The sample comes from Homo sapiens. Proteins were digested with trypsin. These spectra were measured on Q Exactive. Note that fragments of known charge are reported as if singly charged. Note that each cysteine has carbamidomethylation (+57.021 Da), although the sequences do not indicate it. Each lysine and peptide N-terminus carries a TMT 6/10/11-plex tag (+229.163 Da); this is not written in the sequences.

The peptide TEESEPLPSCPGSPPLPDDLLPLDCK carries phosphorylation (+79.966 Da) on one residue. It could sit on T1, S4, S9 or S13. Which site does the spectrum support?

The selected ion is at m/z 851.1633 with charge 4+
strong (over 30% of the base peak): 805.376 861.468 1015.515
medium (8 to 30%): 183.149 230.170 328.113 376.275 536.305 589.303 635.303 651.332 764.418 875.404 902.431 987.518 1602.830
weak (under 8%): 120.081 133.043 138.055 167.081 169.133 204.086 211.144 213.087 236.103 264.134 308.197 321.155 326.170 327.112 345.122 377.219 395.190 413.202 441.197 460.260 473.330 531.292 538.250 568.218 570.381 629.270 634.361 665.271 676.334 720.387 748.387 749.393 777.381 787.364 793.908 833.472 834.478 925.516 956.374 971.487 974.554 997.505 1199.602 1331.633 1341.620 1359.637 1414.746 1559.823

The site of modification is S13; the peptide is TEESEPLPSCPGS(ph)PPLPDDLLPLDCK. b9 at 1199.602 and b10 at 1359.637 can be explained by S13 but not by S9. ion(s): b5 at 805.376, b6 at 902.431 and b7 at 1015.515 | fits: S13 | does not fit: S4. The fragment evidence, b5 at 805.376, b6 at 902.431 and b7 at 1015.515, agrees with S13 but not with T1.

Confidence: 99%
Peak annotations: 376.275 y1 | 536.305 y2 | 651.332 y3 | 326.170 y3(2+) | 764.418 y4 | 861.468 y5 | 974.554 y6 | 1414.746 y10 | 460.260 b2 | 589.303 b3 | 676.334 b4 | 805.376 b5 | 902.431 b6 | 1015.515 b7 | 1199.602 b9 | 1359.637 b10 | 787.364 b5-H2O | 997.505 b7-H2O | 1341.620 b10-H2O | 777.381 a5 | 987.518 a7 | 1331.633 a10 | 183.149 int. PL-CO | 211.144 int. PL | 213.087 int. PD | 308.197 int. PLP | 327.112 int. PSC-H2O | 328.113 int. PDD | 345.122 int. PSC | 441.197 int. LPDD | 538.250 int. PLPDD | 629.270 int. PGS(ph)PPL | 635.303 int. PPLPDD | 133.043 Imm-C(cam) | 230.170 cleaved tag